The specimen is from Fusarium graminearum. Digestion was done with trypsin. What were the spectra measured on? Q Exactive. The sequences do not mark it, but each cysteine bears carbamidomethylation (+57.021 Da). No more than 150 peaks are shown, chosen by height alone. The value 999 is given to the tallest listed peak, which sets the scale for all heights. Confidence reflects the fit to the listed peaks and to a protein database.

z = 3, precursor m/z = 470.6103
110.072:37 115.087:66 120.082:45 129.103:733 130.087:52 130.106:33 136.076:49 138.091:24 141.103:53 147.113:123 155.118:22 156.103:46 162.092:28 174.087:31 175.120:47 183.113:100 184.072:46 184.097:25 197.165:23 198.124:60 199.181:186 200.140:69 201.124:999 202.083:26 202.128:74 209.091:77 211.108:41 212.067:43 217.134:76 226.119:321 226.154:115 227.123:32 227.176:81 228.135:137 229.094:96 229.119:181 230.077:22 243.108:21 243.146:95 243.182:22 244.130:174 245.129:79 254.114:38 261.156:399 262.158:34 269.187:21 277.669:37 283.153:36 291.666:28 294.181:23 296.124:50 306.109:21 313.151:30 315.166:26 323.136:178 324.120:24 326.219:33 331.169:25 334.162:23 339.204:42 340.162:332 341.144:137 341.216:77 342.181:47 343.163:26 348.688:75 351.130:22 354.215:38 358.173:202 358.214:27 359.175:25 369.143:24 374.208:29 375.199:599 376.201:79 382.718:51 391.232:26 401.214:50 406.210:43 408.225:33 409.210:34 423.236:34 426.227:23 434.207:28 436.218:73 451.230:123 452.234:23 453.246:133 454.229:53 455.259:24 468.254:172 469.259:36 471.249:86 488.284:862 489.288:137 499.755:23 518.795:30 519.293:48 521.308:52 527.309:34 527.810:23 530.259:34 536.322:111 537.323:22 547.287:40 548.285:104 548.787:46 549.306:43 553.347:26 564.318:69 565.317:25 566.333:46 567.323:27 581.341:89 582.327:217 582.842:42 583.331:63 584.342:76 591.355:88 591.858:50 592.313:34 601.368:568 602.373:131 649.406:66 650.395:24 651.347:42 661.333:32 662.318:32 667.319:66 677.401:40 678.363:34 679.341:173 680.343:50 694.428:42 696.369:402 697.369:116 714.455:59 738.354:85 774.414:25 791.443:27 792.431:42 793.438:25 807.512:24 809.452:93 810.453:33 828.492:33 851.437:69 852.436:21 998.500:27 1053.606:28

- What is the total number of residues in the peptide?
  A total of 12 residues.

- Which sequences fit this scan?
  DLKPQNLLINNK (prob. 0.99)

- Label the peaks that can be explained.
  y1-H2O	129.103
y1-NH3	130.087
y1-H2O+i	130.106
y1	147.113
PQ-CO internal	198.124
LL-CO internal	199.181
NL-CO internal	200.140
a2	201.124
a2+i	202.128
b2-H2O	211.108
PQ internal	226.119
KP internal	226.154
PQ internal+i	227.123
LL internal	227.176
NL internal	228.135
NN internal	229.094
b2	229.119
QN internal	243.108
y2-H2O	243.146
y2-NH3	244.130
y2	261.156
y2+i	262.158
b5-NH3²⁺	283.153
b5²⁺	291.666
b3-H2O	339.204
PQN internal	340.162
INN internal	342.181
b6²⁺	348.688
KPQ internal	354.215
y3-NH3	358.173
y3-NH3+i	359.175
y3	375.199
y3+i	376.201
PQNL internal	453.246
LINN internal	455.259
KPQN internal	468.254
KPQN internal+i	469.259
y4	488.284
y4+i	489.288
y9-NH3²⁺	518.795
y9²⁺	527.309
y9²⁺+i	527.810
b5-H2O	564.318
b5-H2O+i	565.317
b10-H2O²⁺	566.333
b5	582.327
y10-NH3²⁺	582.842
b5+i	583.331
y5-NH3	584.342
y10²⁺	591.355
y10²⁺+i	591.858
y5	601.368
y5+i	602.373
b6-H2O	678.363
b6-NH3	679.341
b6-NH3+i	680.343
b6	696.369
b6+i	697.369
y6	714.455
b7-H2O	791.443
b7-NH3	792.431
b7-NH3+i	793.438
b7	809.452
b7+i	810.453
y7	828.492
y9	1053.606